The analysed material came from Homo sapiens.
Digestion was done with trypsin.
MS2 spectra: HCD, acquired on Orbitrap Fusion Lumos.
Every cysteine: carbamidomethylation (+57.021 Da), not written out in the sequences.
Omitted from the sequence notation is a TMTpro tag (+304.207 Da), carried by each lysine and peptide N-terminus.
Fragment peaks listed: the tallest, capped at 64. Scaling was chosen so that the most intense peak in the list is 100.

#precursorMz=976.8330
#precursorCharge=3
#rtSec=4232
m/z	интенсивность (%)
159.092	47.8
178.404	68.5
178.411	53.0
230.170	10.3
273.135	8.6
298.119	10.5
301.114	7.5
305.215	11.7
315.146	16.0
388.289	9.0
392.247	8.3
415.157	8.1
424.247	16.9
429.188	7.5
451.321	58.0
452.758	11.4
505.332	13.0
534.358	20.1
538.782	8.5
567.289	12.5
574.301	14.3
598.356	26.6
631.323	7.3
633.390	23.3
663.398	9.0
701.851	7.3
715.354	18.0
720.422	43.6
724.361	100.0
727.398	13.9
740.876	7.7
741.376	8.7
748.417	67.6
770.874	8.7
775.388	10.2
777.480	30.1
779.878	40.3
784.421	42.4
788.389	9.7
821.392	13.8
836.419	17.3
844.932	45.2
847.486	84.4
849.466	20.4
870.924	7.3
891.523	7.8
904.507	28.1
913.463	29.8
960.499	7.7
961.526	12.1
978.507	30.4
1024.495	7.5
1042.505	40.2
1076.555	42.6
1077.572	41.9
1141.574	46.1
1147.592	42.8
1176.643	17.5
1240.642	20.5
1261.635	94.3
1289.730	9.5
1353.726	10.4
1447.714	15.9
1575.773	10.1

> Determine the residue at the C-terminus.
Lysine, written K.

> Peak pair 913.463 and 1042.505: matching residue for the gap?
Gap of 129.042 observed, consistent with residue mass 129.043 for glutamate (E).

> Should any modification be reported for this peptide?
Yes, it is modified: oxidation on M20.

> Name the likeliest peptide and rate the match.
SLQDVGGDANWQLVVEEGEM[Oxidation]K (prob. 99%)

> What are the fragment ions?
{"451.321": "y1", "598.356": "y2", "727.398": "y3", "784.421": "y4", "913.463": "y5", "1042.505": "y6", "1141.574": "y7", "1240.642": "y8", "1353.726": "y9", "392.247": "b1", "505.332": "b2", "633.390": "b3", "748.417": "b4", "847.486": "b5", "904.507": "b6", "961.526": "b7", "1076.555": "b8", "1147.592": "b9", "1261.635": "b10", "1447.714": "b11", "1575.773": "b12", "534.358": "y2-64", "663.398": "y3-64", "849.466": "y5-64", "978.507": "y6-64", "1024.495": "y6-18", "1077.572": "y7-64", "1176.643": "y8-64", "1289.730": "y9-64", "720.422": "a4", "301.114": "internal-DAN", "315.146": "internal-WQ", "429.188": "internal-NWQ", "159.092": "Imm-W", "305.215": "intact tag"}

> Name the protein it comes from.
Ceramide transfer protein (CERT1, Q9Y5P4), residues 408 to 428.

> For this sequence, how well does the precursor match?
Calculation gives m/z 976.8350, hence an error of -2.1 ppm.